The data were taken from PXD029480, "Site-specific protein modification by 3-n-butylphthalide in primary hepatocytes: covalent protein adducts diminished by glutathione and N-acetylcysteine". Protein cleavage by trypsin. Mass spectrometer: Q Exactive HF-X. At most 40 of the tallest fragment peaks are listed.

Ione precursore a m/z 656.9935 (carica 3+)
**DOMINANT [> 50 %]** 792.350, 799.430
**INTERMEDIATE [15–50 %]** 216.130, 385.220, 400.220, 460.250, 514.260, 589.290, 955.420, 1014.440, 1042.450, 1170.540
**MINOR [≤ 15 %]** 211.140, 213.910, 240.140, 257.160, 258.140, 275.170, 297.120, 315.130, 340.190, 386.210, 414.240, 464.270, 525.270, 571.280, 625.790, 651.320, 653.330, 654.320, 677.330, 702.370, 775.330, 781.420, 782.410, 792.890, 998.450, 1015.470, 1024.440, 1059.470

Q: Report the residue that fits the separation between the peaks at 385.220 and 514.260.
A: A gap of 129.040 fits glutamate (E), residue mass 129.043.

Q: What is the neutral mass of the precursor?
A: 1967.959 Da, calculated as (m/z − 1.00728) × 3.

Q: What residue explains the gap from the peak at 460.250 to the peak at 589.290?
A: The step is 129.040; glutamate (E) has residue mass 129.043 and matches it.

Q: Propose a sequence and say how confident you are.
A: RIDEYDYSKPIEGQQK [99%]

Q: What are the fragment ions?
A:
y_2 +QK	275.170
y_4 +GQ	460.250
y_5 +E	589.290
y_6 +I	702.370
y_7 +P	799.430
y_7++	400.220
y_8++ +K	464.270
y_13++	792.890
b_3 +RID	385.220
b_4 +E	514.260
b_5 +Y	677.330
b_6 +D	792.350
b_7 +Y	955.420
b_8 +S	1042.450
b_9 +K	1170.540
y_2-H2O	257.160
y_2-NH3	258.140
y_3-NH3	386.210
y_5-H2O	571.280
y_7-H2O	781.420
y_7-NH3	782.410
b_6-NH3	775.330
b_8-H2O	1024.440
b_10-NH3++	625.790
p-NH3+++	651.320
internal-EGQ-H2O	297.120
internal-EGQ	315.130
internal-PIEGQ	525.270

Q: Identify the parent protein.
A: Succinate dehydrogenase [ubiquinone] flavoprotein subunit, mitochondrial (Sdha, Q920L2), residues 592 to 607.

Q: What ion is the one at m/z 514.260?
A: The ion b_4 gives the peak at m/z 514.260; it corresponds to the first 4 residues (RIDE), charge 1+.

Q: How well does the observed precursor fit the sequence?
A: By calculation the m/z is 656.9936, which means an error of -0.1 ppm.